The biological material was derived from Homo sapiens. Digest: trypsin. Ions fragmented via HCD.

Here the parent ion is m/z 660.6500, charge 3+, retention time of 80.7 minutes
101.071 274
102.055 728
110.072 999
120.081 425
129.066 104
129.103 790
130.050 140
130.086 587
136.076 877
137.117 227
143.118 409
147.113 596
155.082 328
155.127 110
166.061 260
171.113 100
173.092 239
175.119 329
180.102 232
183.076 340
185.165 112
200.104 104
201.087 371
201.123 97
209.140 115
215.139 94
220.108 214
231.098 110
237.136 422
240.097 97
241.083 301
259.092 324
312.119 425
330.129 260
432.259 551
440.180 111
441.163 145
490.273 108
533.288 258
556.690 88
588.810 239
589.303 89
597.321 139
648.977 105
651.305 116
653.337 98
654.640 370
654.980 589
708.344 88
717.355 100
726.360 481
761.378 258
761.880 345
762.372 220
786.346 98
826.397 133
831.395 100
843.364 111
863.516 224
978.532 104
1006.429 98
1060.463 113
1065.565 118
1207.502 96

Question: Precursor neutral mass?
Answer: Take the m/z, subtract 1.00728, multiply what remains by 3, and you get 1978.928 Da.

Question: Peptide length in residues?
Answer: 17 residues in total.

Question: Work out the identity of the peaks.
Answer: 175.12 y1 +R, 863.52 y7, 432.26 y7^2+, 978.53 y8 +N(deam), 1065.57 y9 +S, 533.29 y9^2+, 597.32 y10^2+ +Q, 726.36 y12^2+ +EE, 761.88 y13^2+ +A, 826.40 y14^2+ +E, 200.10 b2 +QA, 588.81 y10-NH3^2+, 653.34 y11-NH3^2+, 717.36 y12-H2O^2+, 183.08 b2-NH3, 312.12 b3-NH3, 440.18 b4-H2O, 441.16 b4-NH3, 101.07 a1, 654.64 p-H2O^3+, 654.98 p-NH3^3+, 330.13 internal AEE, 102.06 Imm-E, 120.08 Imm-F

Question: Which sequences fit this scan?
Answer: {"QAEEAEEQSN(deam)VNLSKFR": "98%"}

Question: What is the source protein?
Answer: Myosin-1 (MYH1, P12882), residues 1885 to 1901.

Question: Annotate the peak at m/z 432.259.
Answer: That peak, m/z 432.259, is y7^2+: the last 7 residues (VNLSKFR), charge 2+.